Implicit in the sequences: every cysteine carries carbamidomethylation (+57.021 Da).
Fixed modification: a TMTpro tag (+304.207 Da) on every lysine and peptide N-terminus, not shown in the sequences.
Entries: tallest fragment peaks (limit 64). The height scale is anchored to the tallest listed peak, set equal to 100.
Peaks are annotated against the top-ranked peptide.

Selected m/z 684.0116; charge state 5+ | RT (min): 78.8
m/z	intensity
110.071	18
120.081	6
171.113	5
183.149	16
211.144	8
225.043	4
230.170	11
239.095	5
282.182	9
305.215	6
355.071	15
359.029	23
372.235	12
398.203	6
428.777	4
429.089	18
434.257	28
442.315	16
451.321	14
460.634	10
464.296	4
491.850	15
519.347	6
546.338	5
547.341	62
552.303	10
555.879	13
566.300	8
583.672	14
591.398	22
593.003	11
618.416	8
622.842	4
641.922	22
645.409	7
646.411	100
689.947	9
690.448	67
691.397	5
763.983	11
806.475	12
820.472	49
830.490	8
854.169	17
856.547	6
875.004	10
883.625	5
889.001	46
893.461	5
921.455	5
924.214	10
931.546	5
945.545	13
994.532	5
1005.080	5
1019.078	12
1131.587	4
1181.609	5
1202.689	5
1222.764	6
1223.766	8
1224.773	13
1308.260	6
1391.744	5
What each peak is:
451.321 y1
883.625 y2
442.315 y2++
491.850 y3++
555.879 y4++
591.398 y5++
641.922 y6++
690.448 y7++
460.634 y7+++
763.983 y8++
830.490 y16+++
854.169 y17+++
924.214 y19+++
434.257 b1
547.341 b2
646.411 b3
856.547 b5
820.472 b12++
889.001 b13++
593.003 b13+++
945.545 b14++
1019.078 b15++
519.347 a2
618.416 a3
183.149 internal PI-CO
211.144 internal PI
282.182 internal PIA
398.203 internal PTAQ
110.071 imm(H)
120.081 imm(F)
305.215 whole tag
Proposed peptide: ELVPIAAQLDREHLFPTAQVKK
P(correct): 99%
Modifications: only the fixed ones
Calculated mass: 3415.0173 Da
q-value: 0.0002
Organism: Mus musculus

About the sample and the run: The sample derives from Mus musculus. Heart tissue was minced, homogenized and lysed in 9 M urea, 50 mM Tris pH 8 with phosphatase and protease inhibitors. LC-MS/MS was run on an Orbitrap Fusion Lumos. Sample conditions: material: heart. Digested with trypsin. Spectra were acquired by HCD fragmentation; the instrument was Orbitrap Fusion Lumos.